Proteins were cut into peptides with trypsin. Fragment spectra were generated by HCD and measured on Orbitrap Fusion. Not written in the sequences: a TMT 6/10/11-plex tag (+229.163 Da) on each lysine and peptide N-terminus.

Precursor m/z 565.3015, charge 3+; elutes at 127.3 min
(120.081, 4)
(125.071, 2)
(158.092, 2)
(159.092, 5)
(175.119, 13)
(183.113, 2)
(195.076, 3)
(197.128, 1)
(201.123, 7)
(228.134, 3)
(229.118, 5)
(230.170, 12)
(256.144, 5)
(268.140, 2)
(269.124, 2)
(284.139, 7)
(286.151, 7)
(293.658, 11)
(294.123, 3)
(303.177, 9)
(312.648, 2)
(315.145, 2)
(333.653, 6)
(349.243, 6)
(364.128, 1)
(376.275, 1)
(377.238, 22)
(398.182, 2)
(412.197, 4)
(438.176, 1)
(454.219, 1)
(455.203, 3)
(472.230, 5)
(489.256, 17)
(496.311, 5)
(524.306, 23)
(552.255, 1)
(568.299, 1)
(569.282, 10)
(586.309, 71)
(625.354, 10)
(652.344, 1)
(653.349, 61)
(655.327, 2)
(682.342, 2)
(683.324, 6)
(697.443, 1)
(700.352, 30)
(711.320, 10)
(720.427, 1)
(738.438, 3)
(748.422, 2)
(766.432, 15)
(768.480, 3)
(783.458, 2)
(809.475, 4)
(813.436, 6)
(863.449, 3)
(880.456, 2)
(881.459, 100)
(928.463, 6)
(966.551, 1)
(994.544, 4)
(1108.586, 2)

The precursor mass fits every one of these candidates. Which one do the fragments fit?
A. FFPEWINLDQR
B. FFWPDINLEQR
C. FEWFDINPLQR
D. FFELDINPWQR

Choose D, FFELDINPWQR. b and y ions with a match: 4 for A, 4 for B, 3 for C and 15 for D.

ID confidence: almost certain
Explained peaks: 175.119 -> y1 | 303.177 -> y2 | 489.256 -> y3 | 586.309 -> y4 | 293.658 -> y4++ | 700.352 -> y5 | 813.436 -> y6 | 928.463 -> y7 | 377.238 -> b1 | 524.306 -> b2 | 653.349 -> b3 | 766.432 -> b4 | 881.459 -> b5 | 994.544 -> b6 | 1108.586 -> b7 | 158.092 -> y1-NH3 | 286.151 -> y2-NH3 | 472.230 -> y3-NH3 | 568.299 -> y4-H2O | 569.282 -> y4-NH3 | 683.324 -> y5-NH3 | 748.422 -> b4-H2O | 863.449 -> b5-H2O | 349.243 -> a1 | 496.311 -> a2 | 625.354 -> a3 | 738.438 -> a4 | 966.551 -> a6 | 201.123 -> int. LD-CO | 228.134 -> int. IN | 229.118 -> int. LD | 256.144 -> int. PW-CO | 284.139 -> int. PW | 315.145 -> int. WQ | 398.182 -> int. NPW | 412.197 -> int. PWQ | 120.081 -> Imm-F | 159.092 -> Imm-W | 230.170 -> tag ion